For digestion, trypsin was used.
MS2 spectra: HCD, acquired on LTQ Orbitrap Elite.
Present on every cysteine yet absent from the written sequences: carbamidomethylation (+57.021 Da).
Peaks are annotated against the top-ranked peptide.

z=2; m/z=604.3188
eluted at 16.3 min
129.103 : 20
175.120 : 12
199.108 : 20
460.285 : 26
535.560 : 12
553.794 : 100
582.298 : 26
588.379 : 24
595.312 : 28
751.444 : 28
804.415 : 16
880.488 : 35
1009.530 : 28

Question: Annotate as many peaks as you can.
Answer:
175.120	y1 +R
460.285	y4 +TIA
588.379	y5 +K
751.444	y6 +Y
880.488	y7 +E
1009.530	y8 +E
553.794	y9^2+ +P
199.108	b2 +TP
595.312	p-H2O^2+

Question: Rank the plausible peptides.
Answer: TPEEYKTIAR
Estimated confidence: almost certain, 99%
Alternatives: nothing close

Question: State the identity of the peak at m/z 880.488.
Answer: The ion observed at m/z 880.488 is y7. It represents the last 7 residues (EYKTIAR), charge 1+.

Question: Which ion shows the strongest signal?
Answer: That's y9^2+ at m/z 553.794, in other words the last 9 residues (PEEYKTIAR), charge 2+.